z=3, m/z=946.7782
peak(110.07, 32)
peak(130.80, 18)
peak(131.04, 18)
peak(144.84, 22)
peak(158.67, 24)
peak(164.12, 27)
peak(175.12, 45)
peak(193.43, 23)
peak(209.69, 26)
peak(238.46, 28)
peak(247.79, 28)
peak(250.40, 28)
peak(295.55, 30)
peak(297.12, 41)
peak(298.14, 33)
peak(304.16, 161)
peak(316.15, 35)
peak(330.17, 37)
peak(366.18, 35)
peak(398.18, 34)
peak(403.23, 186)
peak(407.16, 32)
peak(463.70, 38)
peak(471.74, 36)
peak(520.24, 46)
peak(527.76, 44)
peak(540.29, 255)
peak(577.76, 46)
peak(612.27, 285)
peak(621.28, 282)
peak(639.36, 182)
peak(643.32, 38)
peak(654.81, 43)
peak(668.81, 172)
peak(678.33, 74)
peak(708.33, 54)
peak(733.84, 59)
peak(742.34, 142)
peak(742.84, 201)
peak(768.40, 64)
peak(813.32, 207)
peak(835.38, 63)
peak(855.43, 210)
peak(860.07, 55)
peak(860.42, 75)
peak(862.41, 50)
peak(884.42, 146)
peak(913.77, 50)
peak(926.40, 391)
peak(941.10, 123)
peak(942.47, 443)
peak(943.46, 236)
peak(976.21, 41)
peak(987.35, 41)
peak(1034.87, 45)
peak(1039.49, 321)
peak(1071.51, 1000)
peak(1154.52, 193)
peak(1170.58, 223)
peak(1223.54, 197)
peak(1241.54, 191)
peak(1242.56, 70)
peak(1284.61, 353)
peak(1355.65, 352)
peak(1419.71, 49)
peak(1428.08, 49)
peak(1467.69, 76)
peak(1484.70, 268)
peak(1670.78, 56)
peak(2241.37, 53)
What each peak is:
175.12,y1
304.16,y2
403.23,y3
540.29,y4
639.36,y5
768.40,y6
855.43,y7
942.47,y8
471.74,y8^2
1071.51,y9
1170.58,y10
1284.61,y11
1355.65,y12
678.33,y12^2
1484.70,y13
742.84,y13^2
860.07,y23^3
398.18,b3
813.32,b7
407.16,b7^2
926.40,b8
463.70,b8^2
1039.49,b9
520.24,b9^2
1154.52,b10
577.76,b10^2
1241.54,b11
621.28,b11^2
742.34,b13^2
884.42,b16^2
1223.54,b11-H2O
612.27,b11-H2O^2
668.81,b12-H2O^2
941.10,p-NH3^3
298.14,int(IDS-H2O)
316.15,int(IDS)
330.17,int(SIE)
366.18,int(IHD)
110.07,imm H
Best hit: M(ox)IHDQGDLIDSIEANVESSEVHVER (prob. 99%)
Mods: oxidation on M1; Formula: C117H188N34O46S; Error: -0.4 ppm; Share of listed intensity explained: 83%; Bond coverage: 20 of 24; Protein's organism: Homo sapiens; Stretches of unproven order: M1-I2, D4-D7

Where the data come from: The biological material was derived from Homo sapiens. Frag. method: HCD.